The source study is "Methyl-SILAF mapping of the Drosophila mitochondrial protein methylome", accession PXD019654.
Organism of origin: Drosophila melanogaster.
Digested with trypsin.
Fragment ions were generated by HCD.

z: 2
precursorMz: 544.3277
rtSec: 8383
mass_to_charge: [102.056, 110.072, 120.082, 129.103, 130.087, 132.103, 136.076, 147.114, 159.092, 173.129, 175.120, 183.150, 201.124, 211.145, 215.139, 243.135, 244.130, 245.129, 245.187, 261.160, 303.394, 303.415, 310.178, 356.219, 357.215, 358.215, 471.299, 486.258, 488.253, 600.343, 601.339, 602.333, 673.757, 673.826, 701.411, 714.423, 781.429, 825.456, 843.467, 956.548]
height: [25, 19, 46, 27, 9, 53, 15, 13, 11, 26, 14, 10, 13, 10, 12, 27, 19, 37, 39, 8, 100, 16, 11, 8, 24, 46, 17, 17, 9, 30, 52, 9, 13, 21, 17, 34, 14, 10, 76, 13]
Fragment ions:
y1	132.10
y2	245.19
b2	244.13
b4	488.25
b5	601.34
b6	714.42
b7	843.47
b8	956.55
y3-H2O	356.22
b7-H2O	825.46
internal-PFI	358.22
internal-PFIL	471.30
internal-PFILE	600.34
Imm-E	102.06
Imm-F	120.08
Likeliest peptide: KDPFILEIL - 0.99
Mods: none | Molecular formula: C53H86N10O14 | Calculated mass: 1086.6325 Da | Precursor error: +7.7 ppm | Matched intensity: 49% | Cleavages seen: 6 of 8 | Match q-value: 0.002 | Neutral mass: 1086.641 Da | Order not fixed by the main ion series: K1-D2, P3-F4